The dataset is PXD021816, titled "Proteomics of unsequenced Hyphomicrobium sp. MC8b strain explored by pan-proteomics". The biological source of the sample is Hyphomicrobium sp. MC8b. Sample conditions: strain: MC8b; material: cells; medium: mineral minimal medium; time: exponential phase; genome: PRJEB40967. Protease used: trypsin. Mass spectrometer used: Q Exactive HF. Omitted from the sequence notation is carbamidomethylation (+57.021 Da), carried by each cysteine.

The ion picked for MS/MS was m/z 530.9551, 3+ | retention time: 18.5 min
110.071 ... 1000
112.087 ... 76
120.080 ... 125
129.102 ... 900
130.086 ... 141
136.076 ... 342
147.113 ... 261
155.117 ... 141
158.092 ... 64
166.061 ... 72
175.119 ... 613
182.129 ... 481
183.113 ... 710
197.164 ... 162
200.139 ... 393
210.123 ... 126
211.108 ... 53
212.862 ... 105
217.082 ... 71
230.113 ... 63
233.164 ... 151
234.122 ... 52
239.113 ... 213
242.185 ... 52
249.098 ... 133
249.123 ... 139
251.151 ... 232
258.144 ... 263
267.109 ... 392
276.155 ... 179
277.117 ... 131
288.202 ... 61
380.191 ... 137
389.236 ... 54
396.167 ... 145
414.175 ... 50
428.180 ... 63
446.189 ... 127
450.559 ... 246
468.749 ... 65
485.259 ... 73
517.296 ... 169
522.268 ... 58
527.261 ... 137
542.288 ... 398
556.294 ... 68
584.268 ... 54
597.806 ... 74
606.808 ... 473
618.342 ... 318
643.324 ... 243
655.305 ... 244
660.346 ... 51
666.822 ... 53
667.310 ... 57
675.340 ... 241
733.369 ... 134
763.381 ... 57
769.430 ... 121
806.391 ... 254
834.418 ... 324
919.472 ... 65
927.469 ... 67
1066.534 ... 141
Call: KLHEFIYSAGNRR, 99%
PTMs: none
Calculated mass: 1589.8427 Da
Bonds covered: 6 of 12
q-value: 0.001
From protein: Peptidyl-dipeptidase Dcp (SAMN04488557_3270, A0A1I7NSJ6)
Observed mass: 1589.843 Da
Order not fixed by the main ion series: K1-L2, I6-Y7, S8-R12
Peaks accounted for: 110.071: imm(H), 175.119: y(1), 606.808: y(10) 2+, 542.288: y(9) 2+, 136.076: imm(Y), 806.391: y(7)-NH3, 450.559: y(11) 3+, 643.324: y(6)-NH3, 675.340: y(11) 2+, 396.167: HEF-H2O internal, 1066.534: y(9)-NH3, 380.191: LHE internal, 527.261: LHEF internal, 120.080: imm(F), 112.087: imm(R-NH3), 597.806: y(10)-H2O 2+, 485.259: y(4)-NH3, 556.294: y(5)-NH3, 468.749: y(8) 2+, 919.472: y(8)-NH3, 158.092: y(1)-NH3, 666.822: y(11)-NH3 2+, 242.185: b(2), 660.346: y(6), 414.175: HEF internal
Another precursor seems to contribute: QVTDTGAIEK (2+), giving 147.113: y(1), 276.155: y(2), 389.236: y(3), 517.296: y(5), 618.342: y(6), 733.369: y(7), 834.418: y(8)